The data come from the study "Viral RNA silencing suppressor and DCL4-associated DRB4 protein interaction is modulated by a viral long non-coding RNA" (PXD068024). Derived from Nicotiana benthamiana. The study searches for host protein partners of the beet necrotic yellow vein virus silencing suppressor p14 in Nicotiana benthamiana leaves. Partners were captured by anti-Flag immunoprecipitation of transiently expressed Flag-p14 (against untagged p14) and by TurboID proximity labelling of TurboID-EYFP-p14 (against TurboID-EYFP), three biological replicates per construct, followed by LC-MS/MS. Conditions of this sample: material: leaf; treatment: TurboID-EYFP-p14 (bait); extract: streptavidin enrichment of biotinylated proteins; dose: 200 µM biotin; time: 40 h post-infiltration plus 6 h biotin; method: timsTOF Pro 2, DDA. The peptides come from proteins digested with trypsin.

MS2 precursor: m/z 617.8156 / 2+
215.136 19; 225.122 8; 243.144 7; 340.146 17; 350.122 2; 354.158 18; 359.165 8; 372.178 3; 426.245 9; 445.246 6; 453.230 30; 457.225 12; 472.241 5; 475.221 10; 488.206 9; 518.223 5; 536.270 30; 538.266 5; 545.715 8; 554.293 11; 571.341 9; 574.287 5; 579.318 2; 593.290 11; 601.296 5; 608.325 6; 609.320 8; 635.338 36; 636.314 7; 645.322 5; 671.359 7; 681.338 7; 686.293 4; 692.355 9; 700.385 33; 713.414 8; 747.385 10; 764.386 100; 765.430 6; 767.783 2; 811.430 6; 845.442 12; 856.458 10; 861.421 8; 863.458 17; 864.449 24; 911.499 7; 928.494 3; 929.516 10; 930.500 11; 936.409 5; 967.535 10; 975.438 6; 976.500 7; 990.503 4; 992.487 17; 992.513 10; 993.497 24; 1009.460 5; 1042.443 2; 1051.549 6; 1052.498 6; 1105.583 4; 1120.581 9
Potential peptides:
  ELEVEVM[Oxidation]ELK (99%)
Molecular formula: C53H91N11O20S | Monoisotopic mass: 1233.6163 Da | Precursor mass error: +0.3 ppm | Measured neutral mass: 1233.617 Da
Annotation: y6 at 764.386, y5 at 635.338, y6-CH4SO at 700.385, y4 at 536.270, b4-H2O at 453.230, a2 at 215.136, y8 at 992.487, y7 at 863.458, y7-H2O at 845.442, internal VEVM[Oxidation] at 475.221, b2-H2O at 225.122, b6-H2O at 681.338, b8 at 975.438, y9 at 1105.583, b3 at 372.178, y8-CH4SO at 928.494